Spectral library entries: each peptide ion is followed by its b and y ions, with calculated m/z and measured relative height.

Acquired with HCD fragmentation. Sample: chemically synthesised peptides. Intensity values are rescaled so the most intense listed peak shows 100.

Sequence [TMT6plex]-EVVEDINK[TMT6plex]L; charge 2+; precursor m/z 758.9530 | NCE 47
359.213 | 100% <b1>
458.281 | 45% <b2>
489.360 | 9% <y2>
557.350 | 15% <b3>
603.403 | 10% <y3>
686.392 | 8% <b4>
716.487 | 5% <y4>
801.419 | 32% <b5>
831.514 | 2% <y5>
914.503 | 2% <b6>
960.556 | 2% <y6>
1028.546 | 1% <b7>

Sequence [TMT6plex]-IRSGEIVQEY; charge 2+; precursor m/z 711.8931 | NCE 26
182.081 | 10% <y1>
311.124 | 3% <y2>
343.254 | 1% <b1>
386.729 | 7% <b5++>
439.182 | 5% <y3>
443.271 | 7% <b6++>
492.806 | 15% <b7++>
499.355 | 1% <b2>
538.251 | 1% <y4>
556.835 | 57% <b8++>
621.356 | 100% <b9++>
772.451 | 9% <b5>
885.536 | 11% <b6>
984.604 | 28% <b7>
1080.532 | 2% <y9>
1112.662 | 16% <b8>
1241.705 | 4% <b9>

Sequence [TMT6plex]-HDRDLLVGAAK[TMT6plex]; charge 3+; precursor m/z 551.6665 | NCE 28
367.229 | 7% <b1>
376.276 | 89% <y1>
377.196 | 65% <b4++>
433.738 | 28% <b5++>
447.313 | 32% <y2>
482.256 | 31% <b2>
490.280 | 44% <b6++>
518.350 | 19% <y3>
539.814 | 27% <b7++>
568.325 | 26% <b8++>
575.371 | 100% <y4>
586.372 | 32% <y9++>
603.843 | 15% <b9++>
639.362 | 12% <b10++>
643.885 | 9% <y10++>
674.440 | 44% <y5>
753.384 | 11% <b4>
787.524 | 12% <y6>
866.468 | 10% <b5>
900.608 | 9% <y7>
979.552 | 23% <b6>
1078.621 | 8% <b7>
1277.716 | 7% <b10>

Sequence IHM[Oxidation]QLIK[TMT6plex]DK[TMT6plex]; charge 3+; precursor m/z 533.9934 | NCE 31
251.150 | 51% <b2>
376.276 | 19% <y1>
398.186 | 8% <b3>
424.784 | 16% <y3++>
481.326 | 24% <y4++>
491.303 | 5% <y2>
526.244 | 3% <b4>
537.868 | 19% <y5++>
601.897 | 46% <y6++>
639.328 | 5% <b5>
675.415 | 100% <y7++>
752.412 | 3% <b6>

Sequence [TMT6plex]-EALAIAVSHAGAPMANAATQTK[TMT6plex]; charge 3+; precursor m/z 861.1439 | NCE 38
359.213 | 17% <b1>
376.276 | 36% <y1>
430.250 | 14% <b2>
477.323 | 32% <y2>
543.334 | 30% <b3>
561.329 | 31% <b9++>
596.848 | 47% <b10++>
605.382 | 23% <y3>
614.371 | 67% <b4>
625.359 | 100% <b11++>
631.342 | 8% <y10++>
660.877 | 56% <b12++>
706.430 | 42% <y4>
709.404 | 3% <b13++>
727.455 | 67% <b5>
774.924 | 4% <b14++>
777.467 | 32% <y5>
798.492 | 82% <b6>
810.443 | 5% <b15++>
842.936 | 2% <y15++>
848.504 | 21% <y6>
867.464 | 5% <b16++>
897.561 | 49% <b7>
902.982 | 4% <b17++>
962.547 | 21% <y7>
984.593 | 55% <b8>
1033.584 | 16% <y8>
1164.624 | 5% <y9>
1192.689 | 3% <b10>
1249.710 | 5% <b11>
1261.677 | 47% <y10>
1332.714 | 3% <y11>
1389.736 | 11% <y12>
1460.773 | 5% <y13>

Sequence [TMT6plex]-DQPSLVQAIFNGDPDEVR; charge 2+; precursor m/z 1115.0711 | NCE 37
175.119 | 13% <y1>
274.187 | 18% <y2>
345.197 | 29% <b1>
403.230 | 24% <y3>
473.256 | 23% <b2>
518.257 | 1% <y4>
570.308 | 3% <b3>
615.310 | 100% <y5>
657.341 | 11% <b4>
770.425 | 15% <b5>
787.358 | 3% <y7>
869.493 | 11% <b6>
901.401 | 3% <y8>
997.552 | 8% <b7>
1048.469 | 3% <y9>
1068.589 | 9% <b8>
1161.553 | 2% <y10>
1181.673 | 4% <b9>
1232.591 | 3% <y11>
1360.649 | 2% <y12>
1614.833 | 2% <b13>
1756.886 | 2% <y16>

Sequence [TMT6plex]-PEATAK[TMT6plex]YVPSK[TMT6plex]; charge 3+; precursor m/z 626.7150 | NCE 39
376.276 | 32% <y1>
456.266 | 19% <b2>
463.308 | 9% <y2>
527.303 | 10% <b3>
528.826 | 26% <b6++>
560.361 | 100% <y3>
590.379 | 5% <y6++>
610.358 | 43% <b7++>
625.897 | 3% <y7++>
628.350 | 10% <b4>
659.429 | 17% <y4>
659.892 | 25% <b8++>
676.421 | 7% <y8++>
699.387 | 9% <b5>
711.940 | 8% <y9++>
776.461 | 2% <y10++>
822.492 | 8% <y5>
1056.645 | 3% <b6>

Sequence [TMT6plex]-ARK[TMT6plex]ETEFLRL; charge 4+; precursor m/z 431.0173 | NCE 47
132.102 | 13% <y1>
229.158 | 45% <b2++>
288.203 | 100% <y2>
301.207 | 62% <b1>
315.208 | 18% <b4+++>
348.890 | 11% <b5+++>
391.905 | 47% <b6+++>
401.287 | 40% <y3>
422.254 | 6% <y8+++>
440.927 | 5% <b7+++>
457.308 | 39% <b2>
522.832 | 5% <b5++>
548.355 | 32% <y4>
587.353 | 14% <b6++>
677.398 | 13% <y5>
778.446 | 10% <y6>
907.488 | 5% <y7>

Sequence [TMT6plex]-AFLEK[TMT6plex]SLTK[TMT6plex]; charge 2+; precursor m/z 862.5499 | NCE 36
301.207 | 29% <b1>
376.276 | 100% <y1>
448.276 | 28% <b2>
477.323 | 25% <y2>
517.852 | 19% <y5++>
561.360 | 21% <b3>
677.440 | 28% <y4>
690.402 | 26% <b4>
712.450 | 23% <y8++>
1034.697 | 22% <y5>
1047.660 | 21% <b5>
1134.692 | 14% <b6>
1163.740 | 17% <y6>
1247.776 | 13% <b7>
1276.824 | 18% <y7>
1348.824 | 17% <b8>

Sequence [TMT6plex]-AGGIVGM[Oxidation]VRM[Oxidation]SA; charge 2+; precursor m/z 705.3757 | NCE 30
177.087 | 7% <y2>
301.207 | 100% <b1>
324.122 | 14% <y3>
358.229 | 29% <b2>
415.250 | 36% <b3>
480.223 | 7% <y4>
528.334 | 86% <b4>
543.818 | 64% <b9++>
579.292 | 7% <y5>
617.336 | 14% <b10++>
627.403 | 100% <b5>
660.852 | 43% <b11++>
684.424 | 36% <b6>
783.349 | 14% <y7>
831.460 | 29% <b7>
882.417 | 7% <y8>
930.528 | 21% <b8>
1109.544 | 7% <y11>
1233.665 | 7% <b10>

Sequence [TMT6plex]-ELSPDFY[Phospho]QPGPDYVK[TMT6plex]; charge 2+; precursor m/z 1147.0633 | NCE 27
359.213 | 32% <b1>
376.276 | 72% <y1>
472.297 | 43% <b2>
475.344 | 14% <y2>
559.329 | 100% <b3>
638.407 | 70% <y3>
656.382 | 3% <b4>
771.409 | 58% <b5>
850.487 | 16% <y5>
867.903 | 7% <y12++>
907.509 | 8% <y6>
911.419 | 3% <y13++>
918.477 | 13% <b6>
967.961 | 2% <y14++>
1004.561 | 80% <y7>
1132.620 | 10% <y8>
1161.507 | 15% <b7>
1289.565 | 44% <b8>
1375.650 | 6% <y9>
1386.618 | 2% <b9>
1443.640 | 8% <b10>
1522.718 | 21% <y10>
1655.719 | 18% <b12>
1734.798 | 24% <y12>
1818.782 | 3% <b13>
1821.830 | 7% <y13>
1917.851 | 9% <b14>
1934.914 | 4% <y14>

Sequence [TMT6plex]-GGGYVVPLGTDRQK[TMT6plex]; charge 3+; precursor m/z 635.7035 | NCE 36
287.192 | 8% <b1>
330.721 | 59% <y3++>
344.213 | 4% <b2>
376.276 | 21% <y1>
388.235 | 3% <y4++>
401.235 | 11% <b3>
438.759 | 2% <y5++>
467.269 | 6% <y6++>
504.334 | 20% <y2>
523.811 | 1% <y7++>
564.298 | 66% <b4>
572.338 | 39% <y8++>
621.872 | 11% <y9++>
660.435 | 10% <y3>
663.366 | 100% <b5>
671.406 | 6% <y10++>
701.388 | 10% <b12++>
752.938 | 4% <y11++>
762.435 | 76% <b6>
765.417 | 4% <b13++>
781.449 | 3% <y12++>
809.959 | 6% <y13++>
859.488 | 6% <b7>
876.510 | 68% <y5>
933.531 | 10% <y6>
972.572 | 4% <b8>
1029.593 | 7% <b9>
1046.616 | 6% <y7>
1143.668 | 61% <y8>
1242.737 | 9% <y9>
1245.668 | 9% <b11>
1341.805 | 3% <y10>

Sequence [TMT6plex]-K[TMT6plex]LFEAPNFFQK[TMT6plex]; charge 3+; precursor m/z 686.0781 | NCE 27
294.218 | 5% <b1++>
326.205 | 5% <y3++>
350.760 | 9% <b2++>
376.276 | 25% <y1>
399.739 | 3% <y4++>
424.294 | 17% <b3++>
488.815 | 51% <b4++>
504.334 | 35% <y2>
505.287 | 68% <y6++>
524.334 | 100% <b5++>
540.806 | 11% <y7++>
572.860 | 12% <b6++>
587.428 | 3% <b1>
629.882 | 34% <b7++>
651.403 | 31% <y3>
700.512 | 1% <b2>
703.416 | 48% <b8++>
776.950 | 18% <b9++>
798.471 | 9% <y4>
840.979 | 7% <b10++>
912.514 | 5% <y5>
976.623 | 6% <b4>
1009.567 | 18% <y6>
1047.660 | 16% <b5>
1080.604 | 6% <y7>
1209.646 | 2% <y8>

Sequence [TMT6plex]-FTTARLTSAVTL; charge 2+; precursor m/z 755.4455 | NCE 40
132.102 | 24% <y1>
233.150 | 74% <y2>
377.239 | 59% <b1>
460.282 | 9% <b6++>
478.286 | 27% <b2>
510.806 | 14% <b7++>
554.322 | 47% <b8++>
579.334 | 50% <b3>
589.840 | 100% <b9++>
639.374 | 47% <b10++>
650.371 | 44% <b4>
689.898 | 14% <b11++>
860.520 | 9% <y8>
931.557 | 8% <y9>
1032.605 | 15% <y10>
1107.636 | 12% <b8>
1133.652 | 35% <y11>
1178.673 | 28% <b9>
1277.741 | 8% <b10>